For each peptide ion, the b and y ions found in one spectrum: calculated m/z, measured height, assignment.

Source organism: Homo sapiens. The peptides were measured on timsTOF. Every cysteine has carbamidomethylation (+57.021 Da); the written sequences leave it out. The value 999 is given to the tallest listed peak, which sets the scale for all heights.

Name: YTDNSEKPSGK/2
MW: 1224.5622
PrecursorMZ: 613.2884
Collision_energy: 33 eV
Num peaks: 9
380.145 999 b3
388.219 420 y4
516.314 909 y5
581.220 639 b5
732.389 559 y7
838.358 889 b7
846.432 639 y8
961.458 200 y9
1062.506 589 y10

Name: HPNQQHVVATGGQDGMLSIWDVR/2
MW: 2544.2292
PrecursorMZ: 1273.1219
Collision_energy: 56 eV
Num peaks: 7
274.187 479 y2
349.162 630 b3
575.294 579 y4
841.406 999 b7
940.475 361 b8
1076.556 302 y9
1433.684 84 y13

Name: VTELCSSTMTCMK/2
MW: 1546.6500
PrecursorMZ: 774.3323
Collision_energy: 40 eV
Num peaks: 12
330.166 519 b3
438.184 488 y3
443.250 535 b4
539.232 779 y4
670.272 755 y5
771.320 802 y6
858.352 87 y7
878.392 472 b8
945.384 999 y8
1105.414 904 y9
1218.499 275 y10
1347.541 315 y11

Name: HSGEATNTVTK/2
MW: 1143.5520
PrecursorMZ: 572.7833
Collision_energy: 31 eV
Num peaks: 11
225.098 987 b2
248.160 755 y2
347.229 329 y3
562.320 500 y5
583.247 378 b6
697.290 512 b7
734.404 840 y7
798.338 999 b8
897.406 609 b9
920.468 122 y9
1007.500 658 y10

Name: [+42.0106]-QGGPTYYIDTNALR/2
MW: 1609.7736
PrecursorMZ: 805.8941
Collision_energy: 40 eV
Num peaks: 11
359.240 157 y3
473.283 545 y4
574.331 339 y5
689.358 999 y6
802.442 757 y7
965.505 581 y8
1037.457 612 b9
1128.568 448 y9
1229.616 121 y10
1326.669 266 y11
1383.690 575 y12

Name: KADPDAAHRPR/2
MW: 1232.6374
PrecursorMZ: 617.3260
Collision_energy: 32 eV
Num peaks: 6
272.172 144 y2
315.166 527 b3
527.246 999 b5
565.332 551 y4
707.406 687 y6
962.480 512 b9

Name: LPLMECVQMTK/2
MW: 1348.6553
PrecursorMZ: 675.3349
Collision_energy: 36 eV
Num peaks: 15
248.160 184 y2
324.228 424 b3
379.201 166 y3
455.269 368 b4
507.260 318 y4
584.311 285 b5
606.328 391 y5
744.342 230 b6
766.359 516 y6
843.410 60 b7
895.401 612 y7
971.469 134 b8
1026.442 999 y8
1139.526 46 y9
1236.578 437 y10

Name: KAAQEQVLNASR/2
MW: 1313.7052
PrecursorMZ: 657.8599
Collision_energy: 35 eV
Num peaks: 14
333.188 988 y3
399.235 522 b4
447.231 704 y4
528.278 760 b5
656.336 329 b6
659.383 726 y6
755.405 760 b7
787.442 999 y7
868.489 681 b8
916.485 454 y8
1044.543 352 y9
1053.569 670 b10
1115.580 670 y10
1186.617 659 y11

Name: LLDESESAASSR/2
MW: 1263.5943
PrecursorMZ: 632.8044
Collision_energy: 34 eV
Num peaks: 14
227.175 369 b2
262.151 171 y2
342.202 315 b3
420.220 329 y4
471.245 234 b4
491.257 999 y5
578.289 252 y6
687.320 243 b6
707.332 297 y7
794.364 504 y8
916.426 99 b9
923.406 144 y9
1038.433 630 y10
1151.517 85 y11

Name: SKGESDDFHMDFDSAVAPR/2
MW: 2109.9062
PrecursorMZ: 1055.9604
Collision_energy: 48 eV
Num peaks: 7
343.209 496 y3
600.346 635 y6
715.373 95 y7
862.442 306 y8
866.353 999 b8
977.469 430 y9
1108.509 292 y10